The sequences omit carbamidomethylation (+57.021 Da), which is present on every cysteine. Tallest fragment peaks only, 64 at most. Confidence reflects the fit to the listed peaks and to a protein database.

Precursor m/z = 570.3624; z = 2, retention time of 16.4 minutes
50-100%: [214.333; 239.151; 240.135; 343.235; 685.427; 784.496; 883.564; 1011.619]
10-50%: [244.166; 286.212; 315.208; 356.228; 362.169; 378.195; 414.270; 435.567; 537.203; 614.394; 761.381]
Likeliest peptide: KQVVAK[Lactyl]APVK (prob. 0.75)
Matched peaks:
m/z 239.151: b2-H2O
m/z 240.135: b2-NH3
m/z 343.235: y3
m/z 356.228: b3
m/z 414.270: y4
m/z 614.394: y5
m/z 685.427: y6
m/z 784.496: y7
m/z 883.564: y8
m/z 1011.619: y9

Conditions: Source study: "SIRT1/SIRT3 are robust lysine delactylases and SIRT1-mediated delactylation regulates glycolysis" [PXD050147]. Source organism: Homo sapiens. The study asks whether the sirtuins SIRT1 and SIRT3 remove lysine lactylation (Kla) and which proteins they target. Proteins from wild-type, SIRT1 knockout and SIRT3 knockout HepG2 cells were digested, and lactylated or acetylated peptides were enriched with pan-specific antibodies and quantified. HepG2 cell lysates were digested in solution with trypsin. Peptides were enriched with pan anti-Kla or pan anti-Kac antibody beads in NETN buffer, eluted with 0.1% TFA, and analysed label-free on a Q Exactive HF. Conditions of this sample: strain: HepG2; material: cells; health: hepatoblastoma; genotype: SIRT1 knockout; extract: lysine lactylation peptide enrichment (pan anti-Kla). Enzyme used for proteolysis: trypsin. How were the spectra acquired? On Q Exactive HF, using HCD.